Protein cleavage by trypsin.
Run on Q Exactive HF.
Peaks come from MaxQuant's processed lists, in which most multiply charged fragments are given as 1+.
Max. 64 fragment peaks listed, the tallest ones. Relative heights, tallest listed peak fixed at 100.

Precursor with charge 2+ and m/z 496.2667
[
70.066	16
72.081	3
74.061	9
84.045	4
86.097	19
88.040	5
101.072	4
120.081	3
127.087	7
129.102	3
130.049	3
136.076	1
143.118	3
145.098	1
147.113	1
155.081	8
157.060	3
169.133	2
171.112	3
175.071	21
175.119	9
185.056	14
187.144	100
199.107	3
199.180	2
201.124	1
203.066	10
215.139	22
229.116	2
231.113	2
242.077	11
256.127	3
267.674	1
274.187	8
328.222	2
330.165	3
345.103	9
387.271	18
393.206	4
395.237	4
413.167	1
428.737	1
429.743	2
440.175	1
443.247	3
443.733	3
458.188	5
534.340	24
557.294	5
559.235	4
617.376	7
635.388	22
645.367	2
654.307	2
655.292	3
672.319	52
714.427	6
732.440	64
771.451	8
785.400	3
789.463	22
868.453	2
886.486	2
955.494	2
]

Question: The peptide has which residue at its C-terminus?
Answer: That is arginine (R).

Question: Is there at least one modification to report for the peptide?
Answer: No modification to report.

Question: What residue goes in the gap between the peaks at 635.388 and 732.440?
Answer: The spacing comes out at 97.052. That corresponds to proline (P), residue mass 97.053.

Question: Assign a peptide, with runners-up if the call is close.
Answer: {"DSGPTFIVR": "probable"}

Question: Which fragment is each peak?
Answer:
- y6, 732.440
- y4, 534.340
- y5, 635.388
- y7, 789.463
- a2, 175.071
- imm(L/I), 86.097
- y3, 387.271
- imm(P), 70.066
- b2-H2O, 185.056
- b3-H2O, 242.077
- b2, 203.066
- imm(T), 74.061
- y1, 175.119
- internal GP, 155.081
- y2, 274.187
- y7-H2O, 771.451
- y5-H2O, 617.376
- internal GP-CO, 127.087
- y6-H2O, 714.427
- b5, 458.188
- a1, 88.040
- y7^2, 395.237
- imm(V), 72.081
- internal PT, 199.107
- internal GPT, 256.127
- imm(F), 120.081
- internal PT-CO, 171.112
- y8-H2O^2, 429.743
- y4^2, 267.674
- b5-H2O, 440.175

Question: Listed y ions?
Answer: y1, y2, y3, y4, y5, y6 and y7.